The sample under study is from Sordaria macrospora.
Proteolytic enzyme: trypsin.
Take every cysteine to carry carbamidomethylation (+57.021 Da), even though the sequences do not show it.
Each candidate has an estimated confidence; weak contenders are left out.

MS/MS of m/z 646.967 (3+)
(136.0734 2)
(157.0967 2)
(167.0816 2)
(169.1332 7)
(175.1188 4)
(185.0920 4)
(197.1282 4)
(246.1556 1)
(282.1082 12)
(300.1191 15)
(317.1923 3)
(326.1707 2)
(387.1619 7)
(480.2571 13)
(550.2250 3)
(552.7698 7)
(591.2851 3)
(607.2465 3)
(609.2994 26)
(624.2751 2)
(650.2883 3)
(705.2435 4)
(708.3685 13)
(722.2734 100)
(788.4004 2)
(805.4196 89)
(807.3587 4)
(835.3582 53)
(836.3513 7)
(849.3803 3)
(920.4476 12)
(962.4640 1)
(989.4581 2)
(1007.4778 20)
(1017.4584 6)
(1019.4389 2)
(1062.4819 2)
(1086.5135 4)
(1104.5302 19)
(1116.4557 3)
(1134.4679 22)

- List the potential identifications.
  RDDYGDLPSDPVEYAAR
Probability correct: 99%
Other possibilities: none

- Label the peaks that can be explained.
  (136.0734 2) [immonium Y]
(157.0967 2) [internal PS-CO]
(167.0816 2) [internal PS-H2O]
(169.1332 7) [internal PV-CO]
(175.1188 4) [y1]
(185.0920 4) [internal PS]
(197.1282 4) [internal PV]
(246.1556 1) [y2]
(282.1082 12) [internal PSD-H2O]
(300.1191 15) [internal PSD]
(317.1923 3) [y3]
(326.1707 2) [internal DLP]
(387.1619 7) [b3]
(480.2571 13) [y4]
(550.2250 3) [b4]
(552.7698 7) [y10++]
(591.2851 3) [y5-H2O]
(607.2465 3) [b5]
(609.2994 26) [y5]
(624.2751 2) [?]
(650.2883 3) [?]
(705.2435 4) [b6-NH3]
(708.3685 13) [y6]
(722.2734 100) [b6]
(788.4004 2) [y7-NH3]
(805.4196 89) [y7]
(807.3587 4) [a7]
(835.3582 53) [b7]
(836.3513 7) [?]
(849.3803 3) [?]
(920.4476 12) [y8]
(962.4640 1) [?]
(989.4581 2) [?]
(1007.4778 20) [y9]
(1017.4584 6) [?]
(1019.4389 2) [b9]
(1062.4819 2) [?]
(1086.5135 4) [y10-H2O]
(1104.5302 19) [y10]
(1116.4557 3) [b10-H2O]
(1134.4679 22) [b10]

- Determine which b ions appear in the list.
  b3, b4, b5, b6, b7, b9 and b10.

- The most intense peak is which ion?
  The ion at m/z 722.2734 is b6, corresponding to the first 6 residues (RDDYGD), charge 1+.

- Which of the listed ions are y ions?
  y1, y2, y3, y4, y5, y6, y7, y8, y9 and y10.

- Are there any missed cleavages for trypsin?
  Missed cleavage count: 1; located after R1.